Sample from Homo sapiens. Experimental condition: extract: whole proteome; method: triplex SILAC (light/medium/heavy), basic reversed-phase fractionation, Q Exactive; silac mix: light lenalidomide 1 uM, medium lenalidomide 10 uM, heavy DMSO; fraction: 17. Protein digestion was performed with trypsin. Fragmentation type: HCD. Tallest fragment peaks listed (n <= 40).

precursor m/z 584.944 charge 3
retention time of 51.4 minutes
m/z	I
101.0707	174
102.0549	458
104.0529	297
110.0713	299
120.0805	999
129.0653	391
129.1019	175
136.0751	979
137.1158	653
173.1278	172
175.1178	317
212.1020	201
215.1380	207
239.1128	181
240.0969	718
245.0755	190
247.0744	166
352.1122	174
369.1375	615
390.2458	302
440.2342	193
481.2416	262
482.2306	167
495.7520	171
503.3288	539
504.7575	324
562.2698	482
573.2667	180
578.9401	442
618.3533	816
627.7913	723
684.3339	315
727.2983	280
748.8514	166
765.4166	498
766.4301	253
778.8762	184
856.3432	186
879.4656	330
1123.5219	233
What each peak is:
* 175.1178 = y1
* 390.2458 = y3
* 503.3288 = y4
* 618.3533 = y5
* 765.4166 = y6
* 879.4656 = y7
* 440.2342 = y7^2
* 504.7575 = y8^2
* 1123.5219 = y9
* 562.2698 = y9^2
* 627.7913 = y10^2
* 684.3339 = y11^2
* 748.8514 = y12^2
* 495.7520 = y8-H2O^2
* 239.1128 = b2-H2O
* 240.0969 = b2-NH3
* 369.1375 = b3-NH3
* 481.2416 = b4-H2O
* 482.2306 = b4-NH3
* 727.2983 = b6-H2O
* 856.3432 = b7-H2O
* 101.0707 = a1
* 578.9401 = precursor-H2O^3
* 245.0755 = int(DE)
* 247.0744 = int(MD)
* 102.0549 = E immonium
* 104.0529 = M immonium
* 120.0805 = F immonium
ID: QQELMDENFDLSKR - very high, 99%
Modifications: none | Share of listed intensity explained: 73% | Bond coverage: 11 of 13 | From protein: Calcium-binding and coiled-coil domain-containing protein 2 (CALCOCO2, Q13137) | Position in protein: 300-313 | Protein's organism: Homo sapiens | Neutral mass: 1751.810 Da | Residues the ladder does not order: S12-K13